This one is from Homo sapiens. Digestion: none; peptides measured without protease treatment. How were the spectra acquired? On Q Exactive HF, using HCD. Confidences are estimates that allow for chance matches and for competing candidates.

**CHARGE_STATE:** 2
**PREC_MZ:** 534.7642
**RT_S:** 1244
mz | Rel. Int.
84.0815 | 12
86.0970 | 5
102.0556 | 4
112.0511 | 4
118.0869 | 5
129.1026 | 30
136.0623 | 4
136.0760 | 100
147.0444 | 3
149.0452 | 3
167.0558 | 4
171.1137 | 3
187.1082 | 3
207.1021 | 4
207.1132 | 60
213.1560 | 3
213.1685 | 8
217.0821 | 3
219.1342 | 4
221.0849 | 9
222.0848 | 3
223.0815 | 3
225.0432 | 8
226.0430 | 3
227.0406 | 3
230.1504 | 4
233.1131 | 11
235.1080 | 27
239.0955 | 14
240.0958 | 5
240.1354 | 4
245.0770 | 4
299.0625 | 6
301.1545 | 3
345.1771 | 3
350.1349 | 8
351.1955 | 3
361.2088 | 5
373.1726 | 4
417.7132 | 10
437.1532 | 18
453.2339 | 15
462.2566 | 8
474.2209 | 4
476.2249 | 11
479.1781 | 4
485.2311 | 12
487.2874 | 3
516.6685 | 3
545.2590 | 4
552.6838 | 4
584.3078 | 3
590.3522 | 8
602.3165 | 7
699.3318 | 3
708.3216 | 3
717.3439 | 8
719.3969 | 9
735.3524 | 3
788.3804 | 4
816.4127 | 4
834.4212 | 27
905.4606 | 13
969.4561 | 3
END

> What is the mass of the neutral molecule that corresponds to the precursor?
The calculation (m/z − 1.00728) × 2 returns 1067.514 Da.

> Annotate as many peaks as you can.
118.0869 is y(1) +V | 233.1131 is y(2) +D | 361.2088 is y(3) +K | 462.2566 is y(4) +T | 590.3522 is y(5) +K | 719.3969 is y(6) +E | 834.4212 is y(7) +D | 417.7132 is y(7)(2+) | 905.4606 is y(8) +A | 453.2339 is y(8)(2+) | 235.1080 is b(2) +YA | 350.1349 is b(3) +D | 479.1781 is b(4) +E | 708.3216 is b(6) +KT | 476.2249 is b(8)(2+) +KD | 351.1955 is y(6)-18(2+) | 816.4127 is y(7)-18 | 207.1132 is a(2) | 217.0821 is int. DE-28 | 230.1504 is int. KT | 245.0770 is int. DE | 345.1771 is int. TKD | 373.1726 is int. DEK | 474.2209 is int. DEKT | 487.2874 is int. EKTK | 84.0815 is Imm-K-17 | 102.0556 is Imm-E | 136.0760 is Imm-Y

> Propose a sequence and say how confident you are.
YADEKTKDV (99%)

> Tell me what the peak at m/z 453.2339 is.
m/z 453.2339 is due to y(8)(2+), that is, the last 8 residues (ADEKTKDV), charge 2+.